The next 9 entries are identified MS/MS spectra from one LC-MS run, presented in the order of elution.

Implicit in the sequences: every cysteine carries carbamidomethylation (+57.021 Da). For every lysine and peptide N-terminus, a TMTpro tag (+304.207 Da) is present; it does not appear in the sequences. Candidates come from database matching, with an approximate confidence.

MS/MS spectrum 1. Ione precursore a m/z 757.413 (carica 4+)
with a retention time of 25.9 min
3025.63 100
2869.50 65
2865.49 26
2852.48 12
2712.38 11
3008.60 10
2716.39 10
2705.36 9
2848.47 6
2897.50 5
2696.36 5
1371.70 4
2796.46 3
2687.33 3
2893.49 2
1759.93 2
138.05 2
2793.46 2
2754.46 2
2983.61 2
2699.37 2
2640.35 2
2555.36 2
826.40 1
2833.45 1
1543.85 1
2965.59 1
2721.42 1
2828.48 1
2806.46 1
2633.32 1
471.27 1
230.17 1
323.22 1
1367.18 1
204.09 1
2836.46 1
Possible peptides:
1. SANKEESEKERPEEQAPR: probable, 90%
Peaks accounted for:
471.27,y_4+
826.40,y_7+
1543.85,y_10+
1759.93,y_12+

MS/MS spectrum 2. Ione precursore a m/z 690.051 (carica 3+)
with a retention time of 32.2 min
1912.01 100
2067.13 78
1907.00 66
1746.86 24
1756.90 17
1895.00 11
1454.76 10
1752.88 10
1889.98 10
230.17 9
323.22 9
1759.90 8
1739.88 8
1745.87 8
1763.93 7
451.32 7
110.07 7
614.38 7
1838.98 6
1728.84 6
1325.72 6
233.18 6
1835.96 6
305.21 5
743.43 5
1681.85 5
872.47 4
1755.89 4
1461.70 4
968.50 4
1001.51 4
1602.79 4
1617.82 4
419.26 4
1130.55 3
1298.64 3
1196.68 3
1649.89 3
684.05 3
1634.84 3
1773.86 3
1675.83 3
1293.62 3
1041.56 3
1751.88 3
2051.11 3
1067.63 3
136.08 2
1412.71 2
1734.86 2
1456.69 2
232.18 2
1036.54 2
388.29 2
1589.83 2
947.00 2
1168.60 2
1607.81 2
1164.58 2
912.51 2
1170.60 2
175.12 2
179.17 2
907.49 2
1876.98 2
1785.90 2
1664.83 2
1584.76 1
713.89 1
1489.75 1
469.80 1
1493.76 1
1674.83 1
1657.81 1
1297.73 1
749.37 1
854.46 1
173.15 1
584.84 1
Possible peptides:
1. NSKEEEEYK: probable, 90%
Peaks accounted for:
136.08,immonium Y
305.21,whole tag
419.26,b_1+
451.32,y_1+
469.80,b_3++
614.38,y_2+
684.05,p-H2O+++
743.43,y_3+
854.46,y_4-H2O+
872.47,y_4+
1001.51,y_5+
1067.63,b_4+
1130.55,y_6+
1196.68,b_5+
1297.73,a_6+
1325.72,b_6+
1454.76,b_7+
1589.83,a_8+
1617.82,b_8+
1649.89,y_8+

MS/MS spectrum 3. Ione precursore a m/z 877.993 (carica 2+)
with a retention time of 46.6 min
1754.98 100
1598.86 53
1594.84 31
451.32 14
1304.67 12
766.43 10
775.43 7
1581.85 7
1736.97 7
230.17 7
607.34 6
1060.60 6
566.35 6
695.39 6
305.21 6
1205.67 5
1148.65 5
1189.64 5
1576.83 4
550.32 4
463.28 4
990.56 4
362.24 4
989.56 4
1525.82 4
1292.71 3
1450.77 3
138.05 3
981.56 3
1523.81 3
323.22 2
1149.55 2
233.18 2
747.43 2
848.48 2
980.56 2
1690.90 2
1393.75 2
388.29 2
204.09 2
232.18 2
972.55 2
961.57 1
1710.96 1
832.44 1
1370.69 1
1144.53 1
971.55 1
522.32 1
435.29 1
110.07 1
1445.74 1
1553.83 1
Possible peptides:
1. GTSGPATLAEDK: confident, 99%
Peaks accounted for:
305.21,whole tag
362.24,b_1+
435.29,a_2+
451.32,y_1+
463.28,b_2+
522.32,a_3+
550.32,b_3+
566.35,y_2+
607.34,b_4+
695.39,y_3+
747.43,a_6+
766.43,y_4+
775.43,b_6+
961.57,a_8+
971.55,b_8-H2O+
972.55,b_8-H2O+ isotope
980.56,y_6+
989.56,b_8+
990.56,b_8+ isotope
1060.60,b_9+
1148.65,y_8+
1189.64,b_10+
1205.67,y_9+
1292.71,y_10+
1304.67,b_11+
1393.75,y_11+
1754.98,p+

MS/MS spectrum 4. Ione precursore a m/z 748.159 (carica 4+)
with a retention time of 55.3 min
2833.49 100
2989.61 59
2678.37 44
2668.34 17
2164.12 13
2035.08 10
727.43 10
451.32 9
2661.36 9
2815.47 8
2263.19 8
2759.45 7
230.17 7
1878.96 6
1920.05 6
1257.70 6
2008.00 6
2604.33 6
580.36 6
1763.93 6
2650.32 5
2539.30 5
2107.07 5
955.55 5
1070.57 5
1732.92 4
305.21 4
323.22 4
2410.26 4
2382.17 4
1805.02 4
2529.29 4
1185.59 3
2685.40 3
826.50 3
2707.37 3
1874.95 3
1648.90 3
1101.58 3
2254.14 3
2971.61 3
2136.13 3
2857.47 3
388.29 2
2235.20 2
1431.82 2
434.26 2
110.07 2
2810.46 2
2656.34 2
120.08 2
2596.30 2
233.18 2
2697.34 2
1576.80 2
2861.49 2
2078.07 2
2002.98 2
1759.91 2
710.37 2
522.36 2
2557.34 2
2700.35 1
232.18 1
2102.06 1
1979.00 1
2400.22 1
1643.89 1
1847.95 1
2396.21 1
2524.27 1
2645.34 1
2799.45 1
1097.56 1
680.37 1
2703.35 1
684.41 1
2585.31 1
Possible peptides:
1. EFEKDKDDDEVFEK: confident, 99%
Peaks accounted for:
120.08,immonium F
305.21,whole tag
434.26,b_1+
451.32,y_1+
580.36,y_2+
710.37,b_3+
727.43,y_3+
826.50,y_4+
955.55,y_5+
1070.57,y_6+
1185.59,y_7+
1257.70,b_5+
1732.92,y_9+
1805.02,b_7+
1847.95,y_10+
1920.05,b_8+
2035.08,b_9+
2136.13,a_10+
2164.12,b_10+
2235.20,a_11+
2263.19,b_11+
2410.26,b_12+
2539.30,b_13+
2989.61,p+

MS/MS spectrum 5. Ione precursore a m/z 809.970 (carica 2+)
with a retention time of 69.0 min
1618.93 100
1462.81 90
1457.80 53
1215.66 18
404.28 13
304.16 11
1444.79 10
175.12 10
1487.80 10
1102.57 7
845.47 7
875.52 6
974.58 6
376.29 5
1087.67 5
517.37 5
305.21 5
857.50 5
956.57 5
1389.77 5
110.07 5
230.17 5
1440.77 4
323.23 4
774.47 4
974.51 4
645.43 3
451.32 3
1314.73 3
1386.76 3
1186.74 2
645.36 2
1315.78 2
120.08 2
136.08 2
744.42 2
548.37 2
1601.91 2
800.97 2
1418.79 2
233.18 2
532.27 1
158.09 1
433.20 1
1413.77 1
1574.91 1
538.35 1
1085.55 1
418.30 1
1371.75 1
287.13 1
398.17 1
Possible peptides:
1. VLQETVLVEER: confident, 99%
Peaks accounted for:
158.09,y_1-NH3+
175.12,y_1+
287.13,y_2-NH3+
304.16,y_2+
305.21,whole tag
376.29,a_1+
404.28,b_1+
433.20,y_3+
517.37,b_2+
532.27,y_4+
645.36,y_5+
645.43,b_3+
744.42,y_6+
774.47,b_4+
800.97,p-H2O++
845.47,y_7+
857.50,b_5-H2O+
875.52,b_5+
956.57,b_6-H2O+
974.51,y_8+
974.58,b_6+
1085.55,y_9-NH3+
1087.67,b_7+
1102.57,y_9+
1186.74,b_8+
1215.66,y_10+
1315.78,b_9+
1618.93,p+

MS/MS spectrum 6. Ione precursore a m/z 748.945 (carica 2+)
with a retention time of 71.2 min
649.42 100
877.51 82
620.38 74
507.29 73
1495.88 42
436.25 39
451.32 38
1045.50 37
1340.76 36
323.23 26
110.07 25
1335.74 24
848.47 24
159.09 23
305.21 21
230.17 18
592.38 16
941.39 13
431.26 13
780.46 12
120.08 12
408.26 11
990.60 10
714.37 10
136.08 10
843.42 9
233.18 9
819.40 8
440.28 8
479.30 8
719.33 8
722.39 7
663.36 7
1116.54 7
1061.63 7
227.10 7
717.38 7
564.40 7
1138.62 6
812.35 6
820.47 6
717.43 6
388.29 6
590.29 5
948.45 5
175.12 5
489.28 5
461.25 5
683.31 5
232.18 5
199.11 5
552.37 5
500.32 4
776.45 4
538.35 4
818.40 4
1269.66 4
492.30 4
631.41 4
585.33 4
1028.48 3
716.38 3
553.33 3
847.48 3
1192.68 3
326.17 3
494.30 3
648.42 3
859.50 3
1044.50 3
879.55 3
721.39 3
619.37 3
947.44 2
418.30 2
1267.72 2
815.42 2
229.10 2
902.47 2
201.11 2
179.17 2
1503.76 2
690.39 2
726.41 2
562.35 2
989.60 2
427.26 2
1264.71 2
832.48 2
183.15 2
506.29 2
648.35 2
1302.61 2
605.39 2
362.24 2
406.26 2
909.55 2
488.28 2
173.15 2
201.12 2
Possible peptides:
1. MALPMPTK: confident, 99%
Peaks accounted for:
199.11,int(PT)
201.11,int(PM-CO)
229.10,int(PM)
305.21,whole tag
408.26,a_1+
436.25,b_1+
451.32,y_1+
479.30,a_2+
489.28,b_2-H2O+
507.29,b_2+
552.37,y_2+
592.38,a_3+
620.38,b_3+
631.41,y_3-H2O+
649.42,y_3+
717.43,b_4+
780.46,y_4+
820.47,a_5+
848.47,b_5+
859.50,y_5-H2O+
877.51,y_5+
990.60,y_6+
1061.63,y_7+

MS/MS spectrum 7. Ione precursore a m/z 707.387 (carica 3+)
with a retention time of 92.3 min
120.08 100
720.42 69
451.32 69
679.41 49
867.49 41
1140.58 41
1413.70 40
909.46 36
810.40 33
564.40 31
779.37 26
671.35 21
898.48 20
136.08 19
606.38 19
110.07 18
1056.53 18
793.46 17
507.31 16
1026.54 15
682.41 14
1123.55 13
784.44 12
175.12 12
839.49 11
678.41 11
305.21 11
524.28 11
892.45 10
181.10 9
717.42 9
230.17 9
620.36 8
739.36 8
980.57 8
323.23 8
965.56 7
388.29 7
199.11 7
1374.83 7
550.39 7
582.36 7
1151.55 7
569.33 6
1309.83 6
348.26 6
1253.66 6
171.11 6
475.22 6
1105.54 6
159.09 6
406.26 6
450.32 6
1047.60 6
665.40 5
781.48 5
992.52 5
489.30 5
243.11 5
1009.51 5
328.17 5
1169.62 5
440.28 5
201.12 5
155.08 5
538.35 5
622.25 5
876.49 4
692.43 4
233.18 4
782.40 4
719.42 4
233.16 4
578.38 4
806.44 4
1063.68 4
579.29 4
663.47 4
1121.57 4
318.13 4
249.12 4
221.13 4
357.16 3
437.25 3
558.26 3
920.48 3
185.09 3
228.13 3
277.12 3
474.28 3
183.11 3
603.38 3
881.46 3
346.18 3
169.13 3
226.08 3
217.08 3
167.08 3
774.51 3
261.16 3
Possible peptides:
1. TTVNFINQNLFSYVR: confident, 99%
Peaks accounted for:
120.08,immonium F
136.08,immonium Y
175.12,y_1+
305.21,whole tag
406.26,b_1+
437.25,y_3+
489.30,b_2-H2O+
507.31,b_2+
524.28,y_4+
578.38,a_3+
606.38,b_3+
671.35,y_5+
692.43,a_4+
720.42,b_4+
784.44,y_6+
839.49,a_5+
867.49,b_5+
881.46,y_7-NH3+
898.48,y_7+
980.57,b_6+
1009.51,y_8-NH3+
1026.54,y_8+
1123.55,y_9-NH3+
1140.58,y_9+
1253.66,y_10+

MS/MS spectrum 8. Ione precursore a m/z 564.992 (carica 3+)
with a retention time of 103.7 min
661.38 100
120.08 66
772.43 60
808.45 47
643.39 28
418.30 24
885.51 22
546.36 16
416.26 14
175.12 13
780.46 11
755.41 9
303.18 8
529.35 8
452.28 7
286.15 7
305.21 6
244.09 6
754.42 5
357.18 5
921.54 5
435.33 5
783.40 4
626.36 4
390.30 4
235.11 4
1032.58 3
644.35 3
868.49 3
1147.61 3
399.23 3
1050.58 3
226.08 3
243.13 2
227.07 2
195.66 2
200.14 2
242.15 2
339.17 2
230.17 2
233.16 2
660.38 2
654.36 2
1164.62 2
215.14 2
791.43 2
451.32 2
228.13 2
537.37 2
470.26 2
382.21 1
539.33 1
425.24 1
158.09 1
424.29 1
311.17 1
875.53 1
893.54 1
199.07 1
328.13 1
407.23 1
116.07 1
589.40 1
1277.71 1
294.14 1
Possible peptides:
1. LQDFIENLLQR: confident, 99%
Peaks accounted for:
120.08,immonium F
158.09,y_1-NH3+
175.12,y_1+
200.14,int(NL-CO)
215.14,int(IE-CO)
228.13,int(NL)
242.15,int(LQ)
243.13,int(IE)
244.09,int(QD)
286.15,y_2-NH3+
303.18,y_2+
305.21,whole tag
339.17,int(IEN-H2O)
357.18,int(IEN)
390.30,a_1+
399.23,y_3-NH3+
416.26,y_3+
418.30,b_1+
470.26,int(IENL)
529.35,y_4+
546.36,b_2+
626.36,y_5-NH3+
643.39,y_5+
644.35,b_3-NH3+
661.38,b_3+
754.42,y_6-H2O+
755.41,y_6-NH3+
772.43,y_6+
780.46,a_4+
791.43,b_4-NH3+
808.45,b_4+
868.49,y_7-NH3+
885.51,y_7+
893.54,a_5+
921.54,b_5+
1032.58,y_8+
1050.58,b_6+
1147.61,y_9+
1164.62,b_7+
1277.71,b_8+

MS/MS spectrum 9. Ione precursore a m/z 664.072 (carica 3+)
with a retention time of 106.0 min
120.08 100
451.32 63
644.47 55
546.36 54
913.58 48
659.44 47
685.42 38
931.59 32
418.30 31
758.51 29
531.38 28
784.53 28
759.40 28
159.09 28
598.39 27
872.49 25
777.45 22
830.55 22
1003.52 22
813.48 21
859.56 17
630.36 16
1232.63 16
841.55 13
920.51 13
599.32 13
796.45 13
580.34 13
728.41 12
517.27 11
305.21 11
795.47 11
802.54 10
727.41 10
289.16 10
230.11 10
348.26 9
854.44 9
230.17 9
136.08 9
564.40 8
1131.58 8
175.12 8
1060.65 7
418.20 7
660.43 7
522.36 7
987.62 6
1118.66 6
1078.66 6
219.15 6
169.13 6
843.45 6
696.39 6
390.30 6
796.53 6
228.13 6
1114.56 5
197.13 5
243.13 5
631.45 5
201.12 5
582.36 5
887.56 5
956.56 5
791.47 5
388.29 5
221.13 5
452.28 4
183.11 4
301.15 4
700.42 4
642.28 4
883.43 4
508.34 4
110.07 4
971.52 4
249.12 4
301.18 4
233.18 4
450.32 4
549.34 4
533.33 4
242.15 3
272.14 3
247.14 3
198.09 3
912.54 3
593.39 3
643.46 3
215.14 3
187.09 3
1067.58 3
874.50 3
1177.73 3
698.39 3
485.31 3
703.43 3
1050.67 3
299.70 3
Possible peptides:
1. ILLWTFVQSFK: confident, 99%
Peaks accounted for:
120.08,immonium F
159.09,immonium W
219.15,int(FV-CO)
221.13,int(TF-CO)
228.13,int(VQ)
247.14,int(FV)
249.12,int(TF)
299.70,y_2++
305.21,whole tag
390.30,a_1+
418.30,b_1+
451.32,y_1+
531.38,b_2+
598.39,y_2+
644.47,b_3+
685.42,y_3+
795.47,y_4-H2O+
796.45,y_4-NH3+
813.48,y_4+
830.55,b_4+
912.54,y_5+
913.58,b_5-H2O+
931.59,b_5+
1050.67,a_6+
1060.65,b_6-H2O+
1078.66,b_6+
1177.73,b_7+

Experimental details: Taxon: Rattus norvegicus. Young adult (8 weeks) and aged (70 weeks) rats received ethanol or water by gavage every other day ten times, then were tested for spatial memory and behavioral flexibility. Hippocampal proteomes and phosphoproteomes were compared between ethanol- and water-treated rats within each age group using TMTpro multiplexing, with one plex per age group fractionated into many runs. Sample conditions: material: hippocampus; time: young adult (8 weeks old at start); tmt mix: ethanol gavage and water gavage rats; fraction: 20. enzyme=trypsin. Instrument | Q Exactive HF.